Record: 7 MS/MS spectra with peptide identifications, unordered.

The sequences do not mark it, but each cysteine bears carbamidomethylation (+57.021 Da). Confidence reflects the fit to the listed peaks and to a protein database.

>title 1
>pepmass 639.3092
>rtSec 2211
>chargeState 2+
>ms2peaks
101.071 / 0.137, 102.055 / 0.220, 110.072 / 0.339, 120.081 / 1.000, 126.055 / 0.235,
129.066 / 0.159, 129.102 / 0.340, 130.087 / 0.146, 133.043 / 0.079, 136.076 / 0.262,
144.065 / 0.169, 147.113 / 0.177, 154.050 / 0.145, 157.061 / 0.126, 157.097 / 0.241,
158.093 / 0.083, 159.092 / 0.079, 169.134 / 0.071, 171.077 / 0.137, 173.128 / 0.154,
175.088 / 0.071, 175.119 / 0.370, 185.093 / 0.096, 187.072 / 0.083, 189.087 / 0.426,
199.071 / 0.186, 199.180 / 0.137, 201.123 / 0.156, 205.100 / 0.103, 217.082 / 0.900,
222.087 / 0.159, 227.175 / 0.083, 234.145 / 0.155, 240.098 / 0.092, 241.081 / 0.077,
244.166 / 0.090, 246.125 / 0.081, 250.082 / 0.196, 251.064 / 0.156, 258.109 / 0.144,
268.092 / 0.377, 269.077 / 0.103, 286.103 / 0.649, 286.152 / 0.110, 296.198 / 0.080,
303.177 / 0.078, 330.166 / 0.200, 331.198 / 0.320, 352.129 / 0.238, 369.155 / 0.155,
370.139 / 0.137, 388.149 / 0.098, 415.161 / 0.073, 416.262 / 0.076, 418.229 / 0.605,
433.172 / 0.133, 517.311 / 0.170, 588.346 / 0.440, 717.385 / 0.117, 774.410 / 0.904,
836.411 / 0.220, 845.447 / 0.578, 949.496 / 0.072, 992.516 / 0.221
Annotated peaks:
| m/z | ion |
|---|---|
| 175.119 | y1+ +R |
| 303.177 | y2+ +Q |
| 416.262 | y3+ +L |
| 517.311 | y4+ +T |
| 588.346 | y5+ +A |
| 717.385 | y6+ +E |
| 774.410 | y7+ +G |
| 845.447 | y8+ +A |
| 992.516 | y9+ +F |
| 286.103 | b2+ +(ac)-EN |
| 433.172 | b3+ +F |
| 158.093 | y1-NH3+ |
| 286.152 | y2-NH3+ |
| 268.092 | b2-H2O+ |
| 269.077 | b2-NH3+ |
| 415.161 | b3-H2O+ |
| 144.065 | a1+ |
| 258.109 | a2+ |
| 129.066 | internal AG |
| 187.072 | internal GE |
| 101.071 | imm Q |
| 102.055 | imm E |
| 120.081 | imm F |
Top candidate: (ac)-ENFAGEATLQR 0.99

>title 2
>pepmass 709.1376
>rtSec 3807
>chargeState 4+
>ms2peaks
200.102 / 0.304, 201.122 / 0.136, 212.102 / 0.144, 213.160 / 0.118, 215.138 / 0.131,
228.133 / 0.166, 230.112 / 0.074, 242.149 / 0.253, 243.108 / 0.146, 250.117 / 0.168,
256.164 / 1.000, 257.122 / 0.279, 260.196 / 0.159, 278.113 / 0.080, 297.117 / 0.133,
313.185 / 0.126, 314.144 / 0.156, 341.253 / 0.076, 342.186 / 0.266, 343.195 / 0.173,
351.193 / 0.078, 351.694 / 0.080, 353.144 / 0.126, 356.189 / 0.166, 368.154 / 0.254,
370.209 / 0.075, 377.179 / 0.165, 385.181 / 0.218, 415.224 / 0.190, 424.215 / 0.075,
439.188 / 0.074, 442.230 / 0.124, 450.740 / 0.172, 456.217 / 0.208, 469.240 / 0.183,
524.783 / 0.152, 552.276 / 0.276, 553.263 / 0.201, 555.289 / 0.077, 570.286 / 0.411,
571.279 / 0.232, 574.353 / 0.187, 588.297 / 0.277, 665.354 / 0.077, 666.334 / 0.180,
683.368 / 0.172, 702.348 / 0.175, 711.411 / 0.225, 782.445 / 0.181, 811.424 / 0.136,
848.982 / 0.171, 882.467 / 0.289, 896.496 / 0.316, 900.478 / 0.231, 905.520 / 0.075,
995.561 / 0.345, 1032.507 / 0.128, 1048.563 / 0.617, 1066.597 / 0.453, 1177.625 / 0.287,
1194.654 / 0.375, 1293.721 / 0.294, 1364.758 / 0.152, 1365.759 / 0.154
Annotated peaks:
| m/z | ion |
|---|---|
| 260.196 | y2+ +LK |
| 574.353 | y5+ +SNI |
| 711.411 | y6+ +H |
| 782.445 | y7+ +A |
| 896.496 | y8+ +N |
| 995.561 | y9+ +V |
| 1066.597 | y10+ +A |
| 1194.654 | y11+ +Q |
| 1293.721 | y12+ +V |
| 1364.758 | y13+ +A |
| 230.112 | b2+ +QT |
| 588.297 | b6+ |
| 900.478 | b9+ +LQA |
| 1177.625 | y11-NH3+ |
| 212.102 | b2-H2O+ |
| 469.240 | b5-H2O+ |
| 570.286 | b6-H2O+ |
| 683.368 | b7-H2O+ |
| 811.424 | b8-H2O+ |
| 882.467 | b9-H2O+ |
| 242.149 | internal AAV |
| 256.164 | internal AIA |
| 257.122 | internal NAA |
| 313.185 | internal LQA |
| 314.144 | internal AQN |
| 343.195 | internal TLQ |
| 356.189 | internal NAAV |
| 370.209 | internal AAVQ |
| 385.181 | internal AAQN |
| 1365.759 | y13+ isotope |
Top candidate: QTASVTLQAIAAQNAAVQAVNAHSNILK selected as M+1 0.90

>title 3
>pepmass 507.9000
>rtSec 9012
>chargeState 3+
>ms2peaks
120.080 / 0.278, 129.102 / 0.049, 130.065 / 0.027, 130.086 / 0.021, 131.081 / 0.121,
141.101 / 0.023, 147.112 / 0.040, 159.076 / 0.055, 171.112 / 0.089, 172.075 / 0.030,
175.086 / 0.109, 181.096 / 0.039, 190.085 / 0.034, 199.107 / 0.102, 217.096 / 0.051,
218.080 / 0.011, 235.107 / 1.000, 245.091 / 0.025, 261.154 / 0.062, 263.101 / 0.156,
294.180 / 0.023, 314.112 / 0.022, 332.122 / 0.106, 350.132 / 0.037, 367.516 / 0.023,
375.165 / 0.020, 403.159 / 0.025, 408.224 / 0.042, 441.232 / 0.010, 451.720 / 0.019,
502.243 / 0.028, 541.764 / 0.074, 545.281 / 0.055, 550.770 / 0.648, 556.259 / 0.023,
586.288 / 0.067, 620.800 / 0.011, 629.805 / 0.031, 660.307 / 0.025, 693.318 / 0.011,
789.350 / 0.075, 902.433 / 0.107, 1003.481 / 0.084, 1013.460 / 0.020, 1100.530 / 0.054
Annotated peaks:
| m/z | ion |
|---|---|
| 147.112 | y1+ +K |
| 261.154 | y2+ +N |
| 131.081 | y2++ |
| 408.224 | y3+ +F |
| 545.281 | y4+ +H |
| 660.307 | y5+ +D |
| 789.350 | y6+ +E |
| 902.433 | y7+ +L |
| 451.720 | y7++ |
| 1003.481 | y8+ +T |
| 502.243 | y8++ |
| 1100.530 | y9+ +P |
| 550.770 | y9++ |
| 586.288 | y10++ +A |
| 629.805 | y11++ +S |
| 263.101 | b2+ +DF |
| 350.132 | b3+ +S |
| 129.102 | y1-H2O+ |
| 130.086 | y1-NH3+ |
| 541.764 | y9-H2O++ |
| 620.800 | y11-H2O++ |
| 245.091 | b2-H2O+ |
| 332.122 | b3-H2O+ |
| 403.159 | b4-H2O+ |
| 235.107 | a2+ |
| 159.076 | internal SA |
| 171.112 | internal PT-CO |
| 181.096 | internal PT-H2O |
| 199.107 | internal PT |
| 441.232 | internal PTLE |
| 556.259 | internal PTLED |
| 693.318 | internal PTLEDH |
| 120.080 | imm F |
Top candidate: DFSAPTLEDHFNK selected as M+1 0.90

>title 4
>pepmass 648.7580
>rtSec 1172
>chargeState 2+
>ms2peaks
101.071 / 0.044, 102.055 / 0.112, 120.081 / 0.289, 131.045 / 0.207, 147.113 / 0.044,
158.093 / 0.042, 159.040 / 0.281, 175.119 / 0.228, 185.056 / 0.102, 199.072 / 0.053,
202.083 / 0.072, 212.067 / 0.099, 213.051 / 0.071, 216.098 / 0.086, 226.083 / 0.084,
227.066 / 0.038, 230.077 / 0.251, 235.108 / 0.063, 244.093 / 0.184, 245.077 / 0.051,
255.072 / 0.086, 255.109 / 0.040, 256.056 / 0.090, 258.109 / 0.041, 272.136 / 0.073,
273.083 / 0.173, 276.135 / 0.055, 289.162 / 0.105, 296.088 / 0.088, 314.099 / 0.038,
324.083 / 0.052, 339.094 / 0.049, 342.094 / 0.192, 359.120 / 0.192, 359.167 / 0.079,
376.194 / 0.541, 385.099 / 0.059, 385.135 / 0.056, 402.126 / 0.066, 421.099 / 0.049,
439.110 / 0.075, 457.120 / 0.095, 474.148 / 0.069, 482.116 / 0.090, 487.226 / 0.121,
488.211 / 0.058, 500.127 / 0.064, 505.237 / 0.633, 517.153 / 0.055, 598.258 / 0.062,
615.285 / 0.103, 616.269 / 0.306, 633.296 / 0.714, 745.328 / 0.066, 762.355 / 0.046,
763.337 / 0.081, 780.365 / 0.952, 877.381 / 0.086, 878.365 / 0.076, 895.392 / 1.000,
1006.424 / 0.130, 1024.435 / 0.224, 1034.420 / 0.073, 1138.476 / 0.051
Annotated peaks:
| m/z | ion |
|---|---|
| 175.119 | y1+ +R |
| 289.162 | y2+ +N |
| 376.194 | y3+ +S |
| 505.237 | y4+ +E |
| 633.296 | y5+ +Q |
| 780.365 | y6+ +F |
| 895.392 | y7+ +D |
| 1024.435 | y8+ +E |
| 1138.476 | y9+ +N |
| 159.040 | b1+ +(carb)-D |
| 273.083 | b2+ +N |
| 402.126 | b3+ +E |
| 517.153 | b4+ +D |
| 158.093 | y1-NH3+ |
| 272.136 | y2-NH3+ |
| 359.167 | y3-NH3+ |
| 487.226 | y4-H2O+ |
| 488.211 | y4-NH3+ |
| 615.285 | y5-H2O+ |
| 616.269 | y5-NH3+ |
| 762.355 | y6-H2O+ |
| 763.337 | y6-NH3+ |
| 877.381 | y7-H2O+ |
| 878.365 | y7-NH3+ |
| 1006.424 | y8-H2O+ |
| 255.072 | b2-H2O+ |
| 256.056 | b2-NH3+ |
| 385.099 | b3-NH3+ |
| 500.127 | b4-NH3+ |
| 131.045 | a1+ |
| 202.083 | internal SN |
| 216.098 | internal NE-CO |
| 226.083 | internal NE-H2O |
| 227.066 | internal ED-H2O |
| 244.093 | internal NE |
| 245.077 | internal ED |
| 258.109 | internal QE |
| 276.135 | internal FQ |
| 359.120 | internal NED |
| 101.071 | imm Q |
| 102.055 | imm E |
| 120.081 | imm F |
Top candidate: (carb)-DNEDFQESNR 0.99

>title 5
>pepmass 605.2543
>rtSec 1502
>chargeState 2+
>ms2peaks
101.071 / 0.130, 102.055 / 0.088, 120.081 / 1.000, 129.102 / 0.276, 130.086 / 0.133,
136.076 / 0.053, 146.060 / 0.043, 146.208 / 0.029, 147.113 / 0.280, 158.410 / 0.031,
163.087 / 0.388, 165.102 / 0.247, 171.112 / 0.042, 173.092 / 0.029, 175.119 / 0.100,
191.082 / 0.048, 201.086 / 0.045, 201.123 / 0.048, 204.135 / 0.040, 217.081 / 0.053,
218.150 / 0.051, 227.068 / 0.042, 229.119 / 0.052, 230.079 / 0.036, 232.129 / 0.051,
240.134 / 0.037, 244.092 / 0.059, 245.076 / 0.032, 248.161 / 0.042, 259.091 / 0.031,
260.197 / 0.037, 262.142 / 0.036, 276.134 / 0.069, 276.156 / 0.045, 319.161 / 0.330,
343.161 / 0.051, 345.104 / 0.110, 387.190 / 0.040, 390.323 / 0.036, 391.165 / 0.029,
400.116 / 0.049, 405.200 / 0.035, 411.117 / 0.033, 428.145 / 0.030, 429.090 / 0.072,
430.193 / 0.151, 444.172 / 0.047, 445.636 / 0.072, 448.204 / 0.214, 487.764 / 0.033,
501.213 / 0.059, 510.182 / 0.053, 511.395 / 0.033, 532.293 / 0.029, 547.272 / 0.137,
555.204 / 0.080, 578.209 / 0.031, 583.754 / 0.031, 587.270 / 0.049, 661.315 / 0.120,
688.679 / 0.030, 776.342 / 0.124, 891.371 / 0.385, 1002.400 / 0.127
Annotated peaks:
| m/z | ion |
|---|---|
| 147.113 | y1+ +K |
| 262.142 | y2+ +D |
| 319.161 | y3+ +G |
| 448.204 | y4+ +E |
| 547.272 | y5+ +V |
| 661.315 | y6+ +N |
| 776.342 | y7+ +D |
| 891.371 | y8+ +D |
| 191.082 | b1+ +(carb)-F |
| 129.102 | y1-H2O+ |
| 130.086 | y1-NH3+ |
| 430.193 | y4-H2O+ |
| 1002.400 | y9-NH3+ |
| 501.213 | y9-H2O++ |
| 163.087 | a1+ |
| 201.123 | internal VE-CO |
| 229.119 | internal VE |
| 230.079 | internal DN |
| 244.092 | internal QD |
| 343.161 | internal NVE |
| 345.104 | internal DDN |
| 444.172 | internal DDNV |
| 101.071 | imm Q |
| 102.055 | imm E |
| 120.081 | imm F |
Top candidate: (carb)-FQDDNVEGDK 0.99

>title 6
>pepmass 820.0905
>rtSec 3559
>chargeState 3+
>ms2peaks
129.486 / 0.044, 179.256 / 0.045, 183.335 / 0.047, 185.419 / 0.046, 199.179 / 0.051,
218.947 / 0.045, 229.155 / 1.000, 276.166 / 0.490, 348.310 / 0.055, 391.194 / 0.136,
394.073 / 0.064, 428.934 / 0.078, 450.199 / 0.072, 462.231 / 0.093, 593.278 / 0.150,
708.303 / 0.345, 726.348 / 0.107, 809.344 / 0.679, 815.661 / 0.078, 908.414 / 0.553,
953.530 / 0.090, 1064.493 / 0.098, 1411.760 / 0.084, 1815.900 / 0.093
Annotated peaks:
| m/z | ion |
|---|---|
| 276.166 | y2+ +TR |
| 391.194 | y3+ +D |
| 462.231 | y4+ +A |
| 593.278 | y5+ +M |
| 708.303 | y6+ +D |
| 809.344 | y7+ +T |
| 908.414 | y8+ +V |
| 1064.493 | y10+ +GV |
| 450.199 | b4+ |
| 726.348 | b6+ +YI |
Top candidate: ASQYYILLILTDGVVTDMADTR 0.90

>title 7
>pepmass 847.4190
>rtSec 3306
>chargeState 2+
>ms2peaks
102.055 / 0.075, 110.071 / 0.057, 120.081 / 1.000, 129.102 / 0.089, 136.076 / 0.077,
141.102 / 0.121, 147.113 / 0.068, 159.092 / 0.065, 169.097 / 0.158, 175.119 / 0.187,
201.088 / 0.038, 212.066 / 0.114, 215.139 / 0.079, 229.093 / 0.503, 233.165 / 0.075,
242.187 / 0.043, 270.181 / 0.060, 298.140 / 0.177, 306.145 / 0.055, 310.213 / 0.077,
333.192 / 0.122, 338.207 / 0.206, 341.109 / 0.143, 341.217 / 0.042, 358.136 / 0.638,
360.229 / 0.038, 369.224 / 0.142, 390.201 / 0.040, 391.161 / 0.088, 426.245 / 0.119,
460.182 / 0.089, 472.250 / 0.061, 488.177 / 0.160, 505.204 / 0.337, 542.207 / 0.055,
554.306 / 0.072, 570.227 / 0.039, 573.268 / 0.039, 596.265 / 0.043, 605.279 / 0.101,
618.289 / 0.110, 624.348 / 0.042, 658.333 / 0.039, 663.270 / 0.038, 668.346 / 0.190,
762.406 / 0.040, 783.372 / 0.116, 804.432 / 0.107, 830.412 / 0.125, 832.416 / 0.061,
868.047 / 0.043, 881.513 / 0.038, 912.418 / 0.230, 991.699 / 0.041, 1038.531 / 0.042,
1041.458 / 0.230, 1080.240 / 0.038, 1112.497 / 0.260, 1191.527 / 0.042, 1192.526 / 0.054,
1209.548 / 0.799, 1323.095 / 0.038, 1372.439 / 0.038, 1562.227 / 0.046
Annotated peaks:
| m/z | ion |
|---|---|
| 175.119 | y1+ +R |
| 369.224 | y3+ +PP |
| 426.245 | y4+ +G |
| 554.306 | y6+ +GA |
| 668.346 | y7+ +N |
| 783.372 | y8+ +D |
| 912.418 | y9+ +E |
| 1041.458 | y10+ +E |
| 1112.497 | y11+ +A |
| 1209.548 | y12+ +P |
| 605.279 | y12++ |
| 338.207 | b3+ +(pyro)-QLL |
| 1191.527 | y12-H2O+ |
| 1192.526 | y12-NH3+ |
| 310.213 | a3+ |
| 141.102 | internal PA-CO |
| 169.097 | internal PA |
| 201.088 | internal AE |
| 298.140 | internal PAE |
| 358.136 | internal DNGA |
| 542.207 | internal PAEED |
| 102.055 | imm E |
| 120.081 | imm F |
Top candidate: (pyro)-QLLFPAEEDNGAGPPR 0.99

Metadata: Organism of origin: Homo sapiens. Digested with trypsin. The fragments were produced by HCD.